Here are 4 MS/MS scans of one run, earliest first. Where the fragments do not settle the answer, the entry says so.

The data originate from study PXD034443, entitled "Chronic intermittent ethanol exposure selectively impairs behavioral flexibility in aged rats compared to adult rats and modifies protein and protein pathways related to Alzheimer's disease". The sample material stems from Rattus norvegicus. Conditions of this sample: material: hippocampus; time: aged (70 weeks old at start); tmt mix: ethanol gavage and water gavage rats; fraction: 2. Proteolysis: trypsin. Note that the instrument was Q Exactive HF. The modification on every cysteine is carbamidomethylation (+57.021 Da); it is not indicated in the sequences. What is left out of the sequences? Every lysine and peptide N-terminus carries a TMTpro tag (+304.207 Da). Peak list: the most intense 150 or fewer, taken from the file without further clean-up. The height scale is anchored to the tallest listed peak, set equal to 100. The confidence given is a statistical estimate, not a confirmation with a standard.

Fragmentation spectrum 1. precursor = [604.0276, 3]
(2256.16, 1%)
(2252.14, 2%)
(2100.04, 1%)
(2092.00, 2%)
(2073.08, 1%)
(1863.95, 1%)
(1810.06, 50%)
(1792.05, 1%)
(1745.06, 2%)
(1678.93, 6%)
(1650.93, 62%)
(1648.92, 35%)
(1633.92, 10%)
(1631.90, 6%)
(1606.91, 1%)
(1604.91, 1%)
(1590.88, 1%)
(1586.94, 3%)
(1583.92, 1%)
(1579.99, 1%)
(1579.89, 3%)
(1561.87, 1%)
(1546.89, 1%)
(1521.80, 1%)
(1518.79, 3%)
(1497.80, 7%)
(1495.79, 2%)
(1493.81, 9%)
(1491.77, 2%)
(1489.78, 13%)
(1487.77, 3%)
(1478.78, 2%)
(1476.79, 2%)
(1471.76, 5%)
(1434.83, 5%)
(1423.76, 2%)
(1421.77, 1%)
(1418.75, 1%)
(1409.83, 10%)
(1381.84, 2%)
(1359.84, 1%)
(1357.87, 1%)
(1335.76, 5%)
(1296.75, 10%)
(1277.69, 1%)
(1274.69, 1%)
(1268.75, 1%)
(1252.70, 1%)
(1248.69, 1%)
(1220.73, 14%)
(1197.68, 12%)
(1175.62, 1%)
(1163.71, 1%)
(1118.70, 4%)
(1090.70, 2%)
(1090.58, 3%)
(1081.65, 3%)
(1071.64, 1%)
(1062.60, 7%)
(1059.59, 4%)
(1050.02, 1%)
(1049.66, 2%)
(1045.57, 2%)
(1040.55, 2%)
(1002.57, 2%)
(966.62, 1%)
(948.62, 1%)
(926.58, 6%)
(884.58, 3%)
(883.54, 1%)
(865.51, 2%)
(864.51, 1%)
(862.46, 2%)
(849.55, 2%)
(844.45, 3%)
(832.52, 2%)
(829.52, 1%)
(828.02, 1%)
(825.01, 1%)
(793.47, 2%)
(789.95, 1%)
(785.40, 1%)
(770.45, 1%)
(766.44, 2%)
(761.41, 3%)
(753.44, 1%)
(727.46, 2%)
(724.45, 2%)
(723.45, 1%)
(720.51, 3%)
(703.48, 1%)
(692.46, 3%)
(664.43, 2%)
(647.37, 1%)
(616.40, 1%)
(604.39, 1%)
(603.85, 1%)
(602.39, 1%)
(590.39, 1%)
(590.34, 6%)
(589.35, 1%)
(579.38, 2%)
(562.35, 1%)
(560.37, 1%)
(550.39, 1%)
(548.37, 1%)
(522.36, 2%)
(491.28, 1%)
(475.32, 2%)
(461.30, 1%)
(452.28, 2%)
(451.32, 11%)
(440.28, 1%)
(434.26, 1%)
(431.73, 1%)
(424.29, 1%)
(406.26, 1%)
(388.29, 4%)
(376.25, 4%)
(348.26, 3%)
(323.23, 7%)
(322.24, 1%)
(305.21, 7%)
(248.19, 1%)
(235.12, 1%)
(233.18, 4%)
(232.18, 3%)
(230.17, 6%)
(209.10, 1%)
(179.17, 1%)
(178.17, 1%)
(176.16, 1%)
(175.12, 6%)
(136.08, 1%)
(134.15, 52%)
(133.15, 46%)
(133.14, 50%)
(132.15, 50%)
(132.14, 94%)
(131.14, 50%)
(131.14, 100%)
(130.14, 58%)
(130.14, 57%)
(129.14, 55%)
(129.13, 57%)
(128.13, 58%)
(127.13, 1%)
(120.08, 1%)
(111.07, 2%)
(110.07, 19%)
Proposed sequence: AVDGNTVELKR
Confidence: high
Matched intensity: 69%
Source protein: Heterogeneous nuclear ribonucleoprotein A0 (Hnrnpa0, A0ABK0LU98)
Identified fragments: 127.13 (tag reporter) | 128.13 (tag reporter) | 129.13 (tag reporter) | 129.14 (tag reporter) | 130.14 (tag reporter) | 130.14 (tag reporter) | 131.14 (tag reporter) | 131.14 (tag reporter) | 132.14 (tag reporter) | 132.15 (tag reporter) | 133.14 (tag reporter) | 133.15 (tag reporter) | 134.15 (tag reporter) | 175.12 (y1) | 305.21 (cleaved tag) | 348.26 (a1) | 376.25 (b1) | 475.32 (b2) | 562.35 (a3) | 590.34 (b3) | 590.39 (y2-17) | 647.37 (b4) | 703.48 (y3-17) | 720.51 (y3) | 761.41 (b5) | 832.52 (y4-17) | 844.45 (b6-18) | 849.55 (y4) | 862.46 (b6) | 948.62 (y5) | 1049.66 (y6) | 1090.58 (b8) | 1163.71 (y7) | 1220.73 (y8) | 1335.76 (y9) | 1434.83 (y10) | 1810.06 (precursor)

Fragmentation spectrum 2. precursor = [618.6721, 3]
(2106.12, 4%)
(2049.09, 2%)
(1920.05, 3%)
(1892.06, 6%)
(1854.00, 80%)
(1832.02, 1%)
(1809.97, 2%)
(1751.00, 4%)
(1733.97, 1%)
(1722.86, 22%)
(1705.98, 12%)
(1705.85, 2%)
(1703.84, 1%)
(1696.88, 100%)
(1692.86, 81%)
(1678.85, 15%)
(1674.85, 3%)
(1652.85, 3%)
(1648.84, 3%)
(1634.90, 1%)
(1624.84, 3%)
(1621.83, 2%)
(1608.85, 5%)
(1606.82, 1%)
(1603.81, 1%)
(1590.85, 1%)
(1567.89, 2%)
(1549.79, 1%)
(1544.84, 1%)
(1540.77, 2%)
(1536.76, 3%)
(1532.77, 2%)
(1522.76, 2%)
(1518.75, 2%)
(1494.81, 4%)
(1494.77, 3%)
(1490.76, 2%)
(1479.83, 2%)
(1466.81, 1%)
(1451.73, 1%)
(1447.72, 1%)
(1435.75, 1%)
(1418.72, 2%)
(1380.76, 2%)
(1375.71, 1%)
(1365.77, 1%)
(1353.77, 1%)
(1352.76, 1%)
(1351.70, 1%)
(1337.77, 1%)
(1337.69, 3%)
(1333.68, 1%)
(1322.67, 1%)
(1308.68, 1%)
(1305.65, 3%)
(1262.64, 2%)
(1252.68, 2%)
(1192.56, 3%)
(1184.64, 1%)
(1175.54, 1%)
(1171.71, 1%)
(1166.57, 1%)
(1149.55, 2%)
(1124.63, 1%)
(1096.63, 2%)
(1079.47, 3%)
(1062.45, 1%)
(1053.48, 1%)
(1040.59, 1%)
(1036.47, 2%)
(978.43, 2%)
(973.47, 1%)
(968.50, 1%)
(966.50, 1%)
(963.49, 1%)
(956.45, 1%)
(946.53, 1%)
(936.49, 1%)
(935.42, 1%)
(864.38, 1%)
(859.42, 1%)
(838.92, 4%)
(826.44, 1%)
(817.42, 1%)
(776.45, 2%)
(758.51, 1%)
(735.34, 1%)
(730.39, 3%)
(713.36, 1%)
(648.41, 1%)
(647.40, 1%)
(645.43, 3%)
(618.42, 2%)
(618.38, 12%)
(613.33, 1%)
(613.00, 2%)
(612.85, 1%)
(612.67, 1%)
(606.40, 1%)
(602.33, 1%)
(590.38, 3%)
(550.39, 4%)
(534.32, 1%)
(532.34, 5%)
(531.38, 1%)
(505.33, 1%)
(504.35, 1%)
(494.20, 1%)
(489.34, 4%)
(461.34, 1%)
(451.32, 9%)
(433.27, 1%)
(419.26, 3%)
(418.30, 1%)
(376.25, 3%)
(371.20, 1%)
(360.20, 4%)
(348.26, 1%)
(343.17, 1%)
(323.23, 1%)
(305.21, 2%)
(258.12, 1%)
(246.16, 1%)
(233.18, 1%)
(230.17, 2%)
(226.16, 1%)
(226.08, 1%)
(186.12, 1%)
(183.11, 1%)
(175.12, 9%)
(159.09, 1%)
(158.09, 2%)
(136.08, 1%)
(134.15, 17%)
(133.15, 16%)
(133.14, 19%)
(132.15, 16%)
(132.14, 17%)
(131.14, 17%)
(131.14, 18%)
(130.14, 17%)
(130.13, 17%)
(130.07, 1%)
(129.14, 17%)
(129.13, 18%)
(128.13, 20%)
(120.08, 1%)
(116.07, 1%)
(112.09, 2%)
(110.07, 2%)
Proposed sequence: NILLTNEQLENAR plus a sodium ion in place of a proton (+21.982 Da), site not determined
Confidence: low
Identified fragments: 112.09 (immonium R-17) | 128.13 (tag reporter) | 129.13 (tag reporter) | 129.14 (tag reporter) | 130.13 (tag reporter) | 130.14 (tag reporter) | 131.14 (tag reporter) | 131.14 (tag reporter) | 132.14 (tag reporter) | 132.15 (tag reporter) | 133.14 (tag reporter) | 133.15 (tag reporter) | 134.15 (tag reporter) | 158.09 (y1-17) | 175.12 (y1) | 246.16 (y2) | 305.21 (cleaved tag) | 343.17 (y3-17) | 360.20 (y3) | 419.26 (b1) | 504.35 (a2) | 532.34 (b2) | 602.33 (y5) | 612.67 (precursor-18^3) | 613.00 (precursor-17^3) | 613.33 (precursor-17^3 iso1) | 645.43 (b3) | 713.36 (y6-17) | 730.39 (y6) | 758.51 (b4) | 864.38 (y7-17) | 978.43 (y8-17) | 1079.47 (y9-17) | 1096.63 (a7) | 1124.63 (b7) | 1192.56 (y10-17) | 1252.68 (b8) | 1305.65 (y11-17) | 1322.67 (y11) | 1337.77 (a9) | 1365.77 (b9) | 1418.72 (y12-17) | 1435.75 (y12) | 1466.81 (a10) | 1494.81 (b10) | 1590.85 (b11-18) | 1608.85 (b11) | 1854.00 (precursor)

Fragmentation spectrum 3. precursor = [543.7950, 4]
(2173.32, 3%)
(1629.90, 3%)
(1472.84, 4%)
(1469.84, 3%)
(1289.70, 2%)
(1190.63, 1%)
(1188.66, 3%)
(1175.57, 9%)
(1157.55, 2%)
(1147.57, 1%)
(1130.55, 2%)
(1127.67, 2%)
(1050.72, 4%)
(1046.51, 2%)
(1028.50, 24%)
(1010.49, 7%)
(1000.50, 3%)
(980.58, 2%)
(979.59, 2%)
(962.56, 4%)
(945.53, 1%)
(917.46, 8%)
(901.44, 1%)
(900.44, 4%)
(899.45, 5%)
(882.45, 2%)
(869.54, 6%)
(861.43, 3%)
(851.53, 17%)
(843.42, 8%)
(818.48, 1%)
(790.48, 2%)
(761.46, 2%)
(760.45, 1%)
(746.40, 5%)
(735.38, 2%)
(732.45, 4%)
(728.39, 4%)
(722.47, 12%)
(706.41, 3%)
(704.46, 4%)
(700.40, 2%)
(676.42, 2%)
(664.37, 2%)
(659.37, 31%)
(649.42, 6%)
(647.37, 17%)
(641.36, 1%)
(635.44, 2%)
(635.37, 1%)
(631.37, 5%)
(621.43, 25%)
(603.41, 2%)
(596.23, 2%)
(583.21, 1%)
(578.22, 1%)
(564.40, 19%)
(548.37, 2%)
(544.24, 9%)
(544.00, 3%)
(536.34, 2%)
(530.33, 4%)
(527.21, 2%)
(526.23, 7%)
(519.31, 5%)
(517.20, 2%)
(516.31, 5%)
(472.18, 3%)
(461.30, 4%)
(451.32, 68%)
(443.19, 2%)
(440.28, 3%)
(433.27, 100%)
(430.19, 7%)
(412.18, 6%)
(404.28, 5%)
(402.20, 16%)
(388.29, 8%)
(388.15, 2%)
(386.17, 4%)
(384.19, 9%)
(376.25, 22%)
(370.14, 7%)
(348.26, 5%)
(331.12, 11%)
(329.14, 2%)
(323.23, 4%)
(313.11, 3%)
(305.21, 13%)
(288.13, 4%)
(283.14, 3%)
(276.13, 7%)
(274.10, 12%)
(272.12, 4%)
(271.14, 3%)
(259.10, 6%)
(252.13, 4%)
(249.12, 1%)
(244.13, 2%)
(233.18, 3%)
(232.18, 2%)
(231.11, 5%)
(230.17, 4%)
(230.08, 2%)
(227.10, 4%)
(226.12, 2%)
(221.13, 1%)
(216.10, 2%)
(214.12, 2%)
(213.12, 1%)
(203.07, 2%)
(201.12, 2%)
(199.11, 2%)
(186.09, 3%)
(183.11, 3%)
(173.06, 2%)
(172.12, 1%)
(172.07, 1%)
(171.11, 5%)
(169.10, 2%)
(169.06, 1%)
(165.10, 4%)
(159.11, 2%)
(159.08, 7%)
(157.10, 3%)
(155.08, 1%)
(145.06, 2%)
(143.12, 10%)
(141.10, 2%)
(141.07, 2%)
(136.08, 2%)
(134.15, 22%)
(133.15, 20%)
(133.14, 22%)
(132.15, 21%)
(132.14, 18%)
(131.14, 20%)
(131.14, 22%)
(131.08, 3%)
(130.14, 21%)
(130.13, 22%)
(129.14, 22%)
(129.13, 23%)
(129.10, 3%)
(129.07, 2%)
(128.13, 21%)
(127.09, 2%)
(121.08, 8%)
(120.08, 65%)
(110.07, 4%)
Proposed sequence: unidentified

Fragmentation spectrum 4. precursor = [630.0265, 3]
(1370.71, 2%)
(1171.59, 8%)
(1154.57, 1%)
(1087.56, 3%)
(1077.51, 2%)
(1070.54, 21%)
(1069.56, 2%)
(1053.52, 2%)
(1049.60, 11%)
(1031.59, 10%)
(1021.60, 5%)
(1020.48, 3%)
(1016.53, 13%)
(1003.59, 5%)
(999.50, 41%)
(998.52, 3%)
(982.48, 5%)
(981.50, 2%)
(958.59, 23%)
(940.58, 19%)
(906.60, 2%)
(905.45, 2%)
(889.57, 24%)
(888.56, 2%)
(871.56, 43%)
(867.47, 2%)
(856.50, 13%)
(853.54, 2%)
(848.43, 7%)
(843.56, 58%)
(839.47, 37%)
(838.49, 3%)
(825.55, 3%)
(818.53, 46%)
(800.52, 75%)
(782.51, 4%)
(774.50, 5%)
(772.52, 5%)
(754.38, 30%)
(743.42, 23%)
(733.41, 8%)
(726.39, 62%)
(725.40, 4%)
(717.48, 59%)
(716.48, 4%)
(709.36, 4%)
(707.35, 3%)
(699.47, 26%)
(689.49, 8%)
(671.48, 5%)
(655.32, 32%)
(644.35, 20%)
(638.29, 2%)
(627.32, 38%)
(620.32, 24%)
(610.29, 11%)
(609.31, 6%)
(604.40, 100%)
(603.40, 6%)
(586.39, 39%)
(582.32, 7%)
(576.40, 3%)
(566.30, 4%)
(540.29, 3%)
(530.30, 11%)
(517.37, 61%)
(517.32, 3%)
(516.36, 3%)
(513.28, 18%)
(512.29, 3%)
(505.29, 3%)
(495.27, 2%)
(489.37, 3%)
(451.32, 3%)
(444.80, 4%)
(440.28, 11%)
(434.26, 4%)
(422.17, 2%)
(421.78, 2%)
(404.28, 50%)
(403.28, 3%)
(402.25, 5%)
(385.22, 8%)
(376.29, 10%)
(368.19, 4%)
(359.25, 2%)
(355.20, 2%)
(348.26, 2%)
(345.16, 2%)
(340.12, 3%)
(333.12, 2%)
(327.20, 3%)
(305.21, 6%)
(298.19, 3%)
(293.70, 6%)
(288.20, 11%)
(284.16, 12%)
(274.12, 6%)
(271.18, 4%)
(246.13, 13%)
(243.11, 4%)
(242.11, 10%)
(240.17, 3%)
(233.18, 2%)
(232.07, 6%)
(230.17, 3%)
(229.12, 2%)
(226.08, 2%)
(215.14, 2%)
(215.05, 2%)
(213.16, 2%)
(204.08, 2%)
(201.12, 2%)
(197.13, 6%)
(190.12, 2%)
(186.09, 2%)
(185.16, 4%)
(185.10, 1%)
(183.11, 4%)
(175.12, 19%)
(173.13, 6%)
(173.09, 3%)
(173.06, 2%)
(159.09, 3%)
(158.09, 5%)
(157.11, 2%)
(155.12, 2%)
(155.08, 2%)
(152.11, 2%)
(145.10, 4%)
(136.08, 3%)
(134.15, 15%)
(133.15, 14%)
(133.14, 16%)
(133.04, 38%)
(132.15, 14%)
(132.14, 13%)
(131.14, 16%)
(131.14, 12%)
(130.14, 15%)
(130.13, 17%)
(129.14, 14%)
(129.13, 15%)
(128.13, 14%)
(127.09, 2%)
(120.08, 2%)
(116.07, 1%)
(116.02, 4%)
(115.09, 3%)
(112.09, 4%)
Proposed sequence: not identified